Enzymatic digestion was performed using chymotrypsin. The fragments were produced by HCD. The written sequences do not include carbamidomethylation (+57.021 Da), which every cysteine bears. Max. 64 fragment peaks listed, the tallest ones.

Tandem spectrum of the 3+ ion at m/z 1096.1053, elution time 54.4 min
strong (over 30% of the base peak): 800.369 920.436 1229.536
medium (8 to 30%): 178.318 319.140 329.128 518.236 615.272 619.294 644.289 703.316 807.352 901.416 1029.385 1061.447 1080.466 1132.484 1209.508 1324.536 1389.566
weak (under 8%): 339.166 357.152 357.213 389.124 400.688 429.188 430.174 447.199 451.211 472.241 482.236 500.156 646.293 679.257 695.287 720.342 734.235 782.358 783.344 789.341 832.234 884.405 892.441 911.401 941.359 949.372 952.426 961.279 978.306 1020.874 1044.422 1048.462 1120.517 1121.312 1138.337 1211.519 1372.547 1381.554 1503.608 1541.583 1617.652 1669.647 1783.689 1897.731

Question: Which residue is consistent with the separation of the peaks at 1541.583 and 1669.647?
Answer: A residue mass of 128.059, that of glutamine (Q), matches the observed gap of 128.064.

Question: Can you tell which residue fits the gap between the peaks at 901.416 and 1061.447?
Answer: Gap: 160.031 | Match: cysteine (C) with carbamidomethylation | Residue mass: 160.031

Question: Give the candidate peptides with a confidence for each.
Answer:
- KLDDGDYLCEDGCQNNCPACTPGQAQHY 99%

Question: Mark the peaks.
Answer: 319.140 -> y_2, 447.199 -> y_3, 518.236 -> y_4, 646.293 -> y_5, 703.316 -> y_6, 800.369 -> y_7, 400.688 -> y_7++, 901.416 -> y_8, 451.211 -> y_8++, 1061.447 -> y_9, 1132.484 -> y_10, 1229.536 -> y_11, 615.272 -> y_11++, 1389.566 -> y_12, 695.287 -> y_12++, 1503.608 -> y_13, 1617.652 -> y_14, 357.213 -> b_3, 472.241 -> b_4, 644.289 -> b_6, 807.352 -> b_7, 920.436 -> b_8, 1080.466 -> b_9, 1209.508 -> b_10, 1324.536 -> b_11, 1381.554 -> b_12, 1541.583 -> b_13, 1669.647 -> b_14, 1783.689 -> b_15, 1897.731 -> b_16, 949.372 -> b_16++, 1029.385 -> b_17++, 429.188 -> y_3-H2O, 430.174 -> y_3-NH3, 783.344 -> y_7-NH3, 1044.422 -> y_9-NH3, 1211.519 -> y_11-H2O, 1372.547 -> y_12-NH3, 789.341 -> b_7-H2O, 1020.874 -> b_17-NH3++, 892.441 -> a_8, 329.128 -> internal CPA, 357.152 -> internal QNN, 389.124 -> internal NNC, 482.236 -> internal PGQAQ, 619.294 -> internal PGQAQH

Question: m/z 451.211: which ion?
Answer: For m/z 451.211, the assignment is y_8++: the last 8 residues (TPGQAQHY), charge 2+.

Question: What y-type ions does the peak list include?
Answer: y2, y3, y4, y5, y6, y7, y8, y9, y10, y11, y12, y13 and y14.

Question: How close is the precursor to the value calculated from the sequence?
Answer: Calculated m/z 1096.1025 implies an error of +2.6 ppm.

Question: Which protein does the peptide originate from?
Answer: IgGFc-binding protein (FCGBP, Q9Y6R7), residues 641 to 668.